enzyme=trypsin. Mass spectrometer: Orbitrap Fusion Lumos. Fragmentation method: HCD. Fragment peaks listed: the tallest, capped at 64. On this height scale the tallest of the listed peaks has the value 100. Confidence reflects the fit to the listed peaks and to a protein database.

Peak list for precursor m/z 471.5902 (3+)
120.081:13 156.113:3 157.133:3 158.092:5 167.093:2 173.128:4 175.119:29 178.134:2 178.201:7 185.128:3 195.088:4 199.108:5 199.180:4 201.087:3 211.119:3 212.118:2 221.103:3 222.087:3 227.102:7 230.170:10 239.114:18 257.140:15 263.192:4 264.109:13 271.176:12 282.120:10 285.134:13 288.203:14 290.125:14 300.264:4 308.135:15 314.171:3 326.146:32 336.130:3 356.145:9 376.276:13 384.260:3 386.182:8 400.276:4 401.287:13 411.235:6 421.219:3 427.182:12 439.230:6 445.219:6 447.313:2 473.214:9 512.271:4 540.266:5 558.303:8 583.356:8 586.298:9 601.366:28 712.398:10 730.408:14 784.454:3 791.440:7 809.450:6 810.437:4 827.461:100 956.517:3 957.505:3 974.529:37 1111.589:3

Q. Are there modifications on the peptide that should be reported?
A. No modifications to list.

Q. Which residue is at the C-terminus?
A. R, arginine.

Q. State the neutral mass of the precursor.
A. 1411.749 Da [(m/z − 1.00728) × 3].

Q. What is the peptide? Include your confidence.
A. LSTHFPEEALLR, probability 99%

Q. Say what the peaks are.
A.
  827.461 y7
  974.529 y8
  326.146 internal STH
  175.119 y1
  601.366 y5
  239.114 internal TH
  257.140 internal HF-CO
  308.135 internal STH-H2O
  730.408 y6
  288.203 y2
  401.287 y3
  120.081 immonium F
  285.134 internal HF
  427.182 internal PEEA
  271.176 y2-NH3
  712.398 y6-H2O
  356.145 internal PEE
  586.298 b5
  473.214 internal STHF
  583.356 y5-H2O
  558.303 a5
  386.182 internal THF
  227.102 internal PE
  411.235 a4
  439.230 b4
  809.450 y7-H2O
  158.092 y1-NH3
  199.108 internal PE-CO
  540.266 internal PEEAL
  173.128 a2
  810.437 y7-NH3
  157.133 internal AL-CO
  211.119 internal TH-CO
  201.087 internal EA
  314.171 internal EAL
  956.517 y8-H2O
  957.505 y8-NH3
  1111.589 y9
  185.128 internal AL
  221.103 internal TH-H2O
  384.260 y3-NH3
  421.219 b4-H2O

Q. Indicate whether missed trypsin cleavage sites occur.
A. None.